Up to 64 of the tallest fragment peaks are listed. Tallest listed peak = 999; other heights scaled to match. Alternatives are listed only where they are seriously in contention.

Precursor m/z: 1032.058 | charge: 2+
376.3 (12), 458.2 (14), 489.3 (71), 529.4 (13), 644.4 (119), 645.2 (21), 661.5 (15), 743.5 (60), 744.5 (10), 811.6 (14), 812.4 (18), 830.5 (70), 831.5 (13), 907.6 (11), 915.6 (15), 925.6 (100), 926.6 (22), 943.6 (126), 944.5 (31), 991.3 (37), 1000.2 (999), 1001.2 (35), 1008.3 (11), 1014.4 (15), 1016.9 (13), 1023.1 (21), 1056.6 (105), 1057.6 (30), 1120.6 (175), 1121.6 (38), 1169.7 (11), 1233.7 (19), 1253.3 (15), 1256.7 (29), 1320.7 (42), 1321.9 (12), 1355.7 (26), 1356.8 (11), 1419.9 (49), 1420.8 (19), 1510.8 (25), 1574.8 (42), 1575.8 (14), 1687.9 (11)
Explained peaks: {"376.3": "y1 +K(+229.16)", "489.3": "y2 +L", "661.5": "y4 +GD", "1120.6": "y8", "1320.7": "y10 +SL", "1419.9": "y11 +V", "529.4": "b3 +(+229.16)-VEA", "644.4": "b4 +D", "743.5": "b5 +V", "830.5": "b6 +S", "943.6": "b7 +L", "1574.8": "b13", "1687.9": "b14 +L", "925.6": "b7-H2O", "1256.7": "b10-H2O", "1023.1": "prec-H2O²⁺", "645.2": "b4 isotope", "744.5": "b5 isotope", "831.5": "b6 isotope", "926.6": "b7-H2O isotope", "944.5": "b7 isotope", "1121.6": "y8 isotope", "1321.9": "y10 isotope", "1420.8": "y11 isotope", "1575.8": "b13 isotope"}
Best hit: (+229.16)-VEADVSLPSM(+15.99)QGDLK(+229.16)
Posterior probability: 0.99
Modified residues: a TMT 6/10/11-plex tag on the N-terminus, oxidation on M10 and a TMT 6/10/11-plex tag on K15
Chemical formula: C83[13C]8H153N19[15N]2O30S
Calculated mass: 2062.1022 Da
Source protein: Protein AHNAK2 (AHNAK2, Q8IVF2)
Protein's organism: Homo sapiens
Observed mass: 2062.101 Da
Order not shown by the fragments: V1-A3, P8-Q11, G12-D13

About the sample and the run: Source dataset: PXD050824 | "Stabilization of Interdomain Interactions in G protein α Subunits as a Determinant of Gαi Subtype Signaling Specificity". The sample under study is from Homo sapiens. Protease: trypsin. The peptide ions were fragmented by CID; the mass spectrometer was Orbitrap Fusion. Low-resolution MS/MS; allow 0.5 m/z on fragment masses.